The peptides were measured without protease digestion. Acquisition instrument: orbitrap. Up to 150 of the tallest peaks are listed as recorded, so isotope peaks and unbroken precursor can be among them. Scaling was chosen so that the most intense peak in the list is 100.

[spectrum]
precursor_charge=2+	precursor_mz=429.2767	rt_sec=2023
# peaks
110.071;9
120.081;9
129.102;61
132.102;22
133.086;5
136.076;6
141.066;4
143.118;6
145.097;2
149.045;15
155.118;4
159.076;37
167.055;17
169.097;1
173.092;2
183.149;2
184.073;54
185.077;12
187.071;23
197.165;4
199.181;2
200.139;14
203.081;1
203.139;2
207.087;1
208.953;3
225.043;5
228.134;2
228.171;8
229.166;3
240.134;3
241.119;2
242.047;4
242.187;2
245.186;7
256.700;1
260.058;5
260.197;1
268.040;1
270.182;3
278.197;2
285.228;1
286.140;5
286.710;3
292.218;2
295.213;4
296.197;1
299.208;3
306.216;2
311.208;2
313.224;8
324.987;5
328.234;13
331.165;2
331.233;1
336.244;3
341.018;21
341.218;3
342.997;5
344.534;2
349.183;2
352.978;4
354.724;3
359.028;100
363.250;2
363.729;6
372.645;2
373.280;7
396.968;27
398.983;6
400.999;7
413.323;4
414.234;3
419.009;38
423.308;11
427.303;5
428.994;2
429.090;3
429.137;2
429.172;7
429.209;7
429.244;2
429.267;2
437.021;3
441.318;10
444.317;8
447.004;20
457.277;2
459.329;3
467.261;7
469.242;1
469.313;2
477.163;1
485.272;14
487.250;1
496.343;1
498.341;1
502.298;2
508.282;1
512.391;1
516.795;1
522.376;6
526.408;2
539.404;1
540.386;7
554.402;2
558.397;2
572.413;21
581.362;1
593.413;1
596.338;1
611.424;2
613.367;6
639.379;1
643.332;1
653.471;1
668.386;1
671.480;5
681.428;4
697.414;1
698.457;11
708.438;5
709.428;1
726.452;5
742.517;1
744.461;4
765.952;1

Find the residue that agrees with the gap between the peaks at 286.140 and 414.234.
Observed 128.094, residue mass 128.095, matched to lysine (K).

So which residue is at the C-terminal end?
It is leucine or isoleucine (L/I).

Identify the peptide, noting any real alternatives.
  DAVKAKLI (confidence 0.99)

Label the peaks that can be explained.
132.102	y1
159.076	a2
187.071	b2
245.186	y2
278.197	y5-17^2
286.140	b3
286.710	y5^2
299.208	internal AVK
313.224	internal AKL
328.234	internal KAK
336.244	y6^2
354.724	b7-18^2
363.250	y7-17^2
363.729	b7^2
373.280	y3
414.234	b4
427.303	internal VKAK
441.318	internal KAKL
444.317	y4
457.277	a5
467.261	b5-18
485.272	b5
572.413	y5
596.338	b6-17
613.367	b6
671.480	y6
698.457	a7
708.438	b7-18
709.428	b7-17
726.452	b7
742.517	y7

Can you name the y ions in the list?
y1, y2, y3, y4, y5, y6 and y7.

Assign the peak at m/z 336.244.
That's y6^2 at m/z 336.244, in other words the last 6 residues (VKAKLI), charge 2+.

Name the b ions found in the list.
b2, b3, b4, b5, b6 and b7.

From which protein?
FK506-binding protein 15 (FKBP15, Q5T1M5), residues 358 to 365.